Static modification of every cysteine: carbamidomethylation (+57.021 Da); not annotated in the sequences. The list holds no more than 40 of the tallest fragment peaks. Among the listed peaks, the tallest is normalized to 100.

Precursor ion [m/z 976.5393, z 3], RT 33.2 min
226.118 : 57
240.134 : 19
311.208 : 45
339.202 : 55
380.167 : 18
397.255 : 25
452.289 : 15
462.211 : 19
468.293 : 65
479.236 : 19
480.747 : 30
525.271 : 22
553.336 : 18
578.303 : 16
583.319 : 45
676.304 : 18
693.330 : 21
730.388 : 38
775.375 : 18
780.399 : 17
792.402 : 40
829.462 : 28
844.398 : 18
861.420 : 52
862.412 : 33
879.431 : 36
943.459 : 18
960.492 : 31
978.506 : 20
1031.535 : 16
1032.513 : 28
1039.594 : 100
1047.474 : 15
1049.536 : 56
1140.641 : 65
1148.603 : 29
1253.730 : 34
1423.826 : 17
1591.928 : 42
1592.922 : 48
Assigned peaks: y9+ (1039.594), y4+ (468.293), y10+ (1140.641), int. PAG (226.118), b10+ (1049.536), int. PAGL (339.202), b8-H2O+ (861.420), y15+ iso1 (1592.922), y5+ (583.319), y15+ (1591.928), b7+ (792.402), y6+ (730.388), b8+ (879.431), y11+ (1253.730), b8-NH3+ (862.412), b9-H2O+ (960.492), b9-H2O++ (480.747), b11+ (1148.603), y7+ (829.462), b10-NH3+ (1032.513), y3+ (397.255), b10++ (525.271), b6+ (693.330), b9+ (978.506), b4+ (479.236), b4-NH3+ (462.211), b3+ (380.167), b7-NH3+ (775.375), int. PAGLIT (553.336), b6-NH3+ (676.304), y13+ (1423.826), b5+ (578.303), b10-H2O+ (1031.535), int. PAGLI (452.289)
Possible identities:
#1 QNHVVDVSVAVSTPAGLITPIVFN(deam)AHIK (0.99)
PTMs: deamidation on N24
Chemical formula: C133H215N35O39
Theoretical neutral mass: 2926.5916 Da
Precursor mass error: +1.5 ppm
Share of listed intensity explained: 90%
Source protein: Dihydrolipoyllysine-residue acetyltransferase component of pyruvate dehydrogenase complex, mitochondrial (Dlat, Q8BMF4)
Location: 500-527
Protein's organism: Mus musculus
Stretches of unproven order: Q1-H3, S12-T13, P14-A15, G16-L17, P20-I21, H26-K28

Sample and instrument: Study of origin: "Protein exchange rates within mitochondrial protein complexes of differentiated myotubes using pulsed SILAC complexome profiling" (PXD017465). The sample was obtained from Mus musculus. Differentiated mouse C2C12 myotubes were pulse-labelled with heavy SILAC amino acids for 6 or 7 hours. Mitochondrial complexes were separated by blue native PAGE and the gel was cut into 48 slices, to measure protein exchange rates within mitochondrial complexes. Mitochondria isolated, digitonin-solubilised, blue native PAGE, 48 gel slices, in-gel trypsin digestion, LC-MS/MS on Q Exactive, MaxQuant iBAQ. Sample conditions: strain: C2C12; material: differentiated myotubes, mitochondrial fraction; treatment: pulsed SILAC heavy arginine and lysine; time: 7 hours labelling. The digestion used trypsin. Instrument: Q Exactive (fragmentation by HCD).